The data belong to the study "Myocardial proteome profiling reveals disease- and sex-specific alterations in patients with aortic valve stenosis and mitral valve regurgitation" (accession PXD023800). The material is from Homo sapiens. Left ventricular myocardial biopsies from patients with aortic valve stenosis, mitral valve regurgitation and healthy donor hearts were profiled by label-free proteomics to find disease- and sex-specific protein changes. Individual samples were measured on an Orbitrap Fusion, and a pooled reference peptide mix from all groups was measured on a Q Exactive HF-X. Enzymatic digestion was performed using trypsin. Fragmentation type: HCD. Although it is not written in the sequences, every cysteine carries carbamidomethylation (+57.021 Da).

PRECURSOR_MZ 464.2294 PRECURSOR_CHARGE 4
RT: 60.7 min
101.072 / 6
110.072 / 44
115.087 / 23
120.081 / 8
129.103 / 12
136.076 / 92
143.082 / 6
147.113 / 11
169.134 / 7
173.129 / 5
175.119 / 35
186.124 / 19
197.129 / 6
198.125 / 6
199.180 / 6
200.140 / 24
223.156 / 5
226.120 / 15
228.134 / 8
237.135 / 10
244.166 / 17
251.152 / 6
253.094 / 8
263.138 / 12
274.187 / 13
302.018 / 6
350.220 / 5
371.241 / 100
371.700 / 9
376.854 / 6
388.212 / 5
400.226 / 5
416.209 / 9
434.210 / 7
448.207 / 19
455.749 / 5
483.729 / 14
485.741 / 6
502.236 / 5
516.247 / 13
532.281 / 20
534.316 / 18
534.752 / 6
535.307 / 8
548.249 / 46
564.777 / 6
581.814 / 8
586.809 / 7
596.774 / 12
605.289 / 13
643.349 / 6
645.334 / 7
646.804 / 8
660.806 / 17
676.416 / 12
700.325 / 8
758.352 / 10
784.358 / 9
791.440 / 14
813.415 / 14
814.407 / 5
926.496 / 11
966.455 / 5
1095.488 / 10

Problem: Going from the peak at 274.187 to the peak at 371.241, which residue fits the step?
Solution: Between the peaks lies a gap of 97.054, matching proline (P), for which the residue mass is 97.053.

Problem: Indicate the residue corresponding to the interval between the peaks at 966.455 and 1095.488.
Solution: Observed 129.033, residue mass 129.043, matched to glutamate (E).

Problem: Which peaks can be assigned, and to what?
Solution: 175.119 y1+ +R; 274.187 y2+ +V; 371.241 y3+ +P; 186.124 y3++; 758.352 b6+; 448.207 b7++ +H; 966.455 b8+ +A; 483.729 b8++; 1095.488 b9+ +E; 548.249 b9++; 596.774 b10++ +P; 660.806 b11++ +Q; 645.334 y5-NH3+; 371.700 y6-NH3++; 169.134 int PV-CO; 197.129 int PV; 198.125 int PQ-CO; 223.156 int IH-CO; 226.120 int PQ; 251.152 int IH; 101.072 Imm-Q; 110.072 Imm-H; 136.076 Imm-Y

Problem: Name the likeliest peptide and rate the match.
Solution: M[+15.9949]DERPIHAEPQYPVR
Match confidence: 99%
Other candidates: none in contention

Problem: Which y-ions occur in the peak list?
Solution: y1, y2 and y3.

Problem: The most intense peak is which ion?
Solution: m/z 371.241, ion y3+, the last 3 residues (PVR), charge 1+.